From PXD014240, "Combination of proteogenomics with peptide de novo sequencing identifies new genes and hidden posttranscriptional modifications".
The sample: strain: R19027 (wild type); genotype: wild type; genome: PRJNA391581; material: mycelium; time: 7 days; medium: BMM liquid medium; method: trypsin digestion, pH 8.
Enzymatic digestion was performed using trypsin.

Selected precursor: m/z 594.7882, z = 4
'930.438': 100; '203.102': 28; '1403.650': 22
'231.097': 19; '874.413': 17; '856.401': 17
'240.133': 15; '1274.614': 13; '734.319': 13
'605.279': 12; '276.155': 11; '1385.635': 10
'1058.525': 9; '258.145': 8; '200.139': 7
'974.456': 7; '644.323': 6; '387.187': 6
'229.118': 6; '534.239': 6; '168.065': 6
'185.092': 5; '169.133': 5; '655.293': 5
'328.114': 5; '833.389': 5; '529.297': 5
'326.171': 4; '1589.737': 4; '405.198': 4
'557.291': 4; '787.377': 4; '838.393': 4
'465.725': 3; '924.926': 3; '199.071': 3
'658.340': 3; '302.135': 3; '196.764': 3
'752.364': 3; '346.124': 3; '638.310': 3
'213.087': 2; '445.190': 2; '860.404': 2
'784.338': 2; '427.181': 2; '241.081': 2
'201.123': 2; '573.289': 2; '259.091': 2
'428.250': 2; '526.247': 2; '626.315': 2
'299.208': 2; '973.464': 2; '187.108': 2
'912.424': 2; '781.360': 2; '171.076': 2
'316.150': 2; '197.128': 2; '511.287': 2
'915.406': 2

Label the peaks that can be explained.
276.16 (y2 +EK), 405.20 (y3 +E), 203.10 (y3^2+), 534.24 (y4 +E), 605.28 (y5 +A), 734.32 (y6 +E), 833.39 (y7 +V), 930.44 (y8 +P), 465.73 (y8^2+), 1058.53 (y9 +K), 1274.61 (y11 +SE), 1403.65 (y12 +E), 1589.74 (y14 +SV), 231.10 (b2 +TE), 302.14 (b3 +A), 529.30 (b5 +KV), 658.34 (b6 +E), 787.38 (b7 +E), 874.41 (b8 +S), 258.15 (y2-H2O), 387.19 (y3-H2O), 912.42 (y8-H2O), 1385.64 (y12-H2O), 213.09 (b2-H2O), 511.29 (b5-H2O), 856.40 (b8-H2O), 169.13 (internal PV-CO), 187.11 (internal SV), 197.13 (internal PV), 200.14 (internal AK), 201.12 (internal VE-CO), 229.12 (internal VE), 241.08 (internal EE-H2O), 259.09 (internal EE), 299.21 (internal AKV), 316.15 (internal ESV), 326.17 (internal PVE), 328.11 (internal EES-H2O), 346.12 (internal EES), 428.25 (internal EAKV), 445.19 (internal VEES), 526.25 (internal PVEAE), 655.29 (internal PVEAEE)

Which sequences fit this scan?
TEAKVEESVESEKPVEAEEEK
Reliability: near certain, 99%

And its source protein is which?
Uncharacterized protein (SMACR_03978, A0A8S9A0S3), residues 514 to 534.

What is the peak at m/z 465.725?
That peak, m/z 465.725, is y8^2+: the last 8 residues (PVEAEEEK), charge 2+.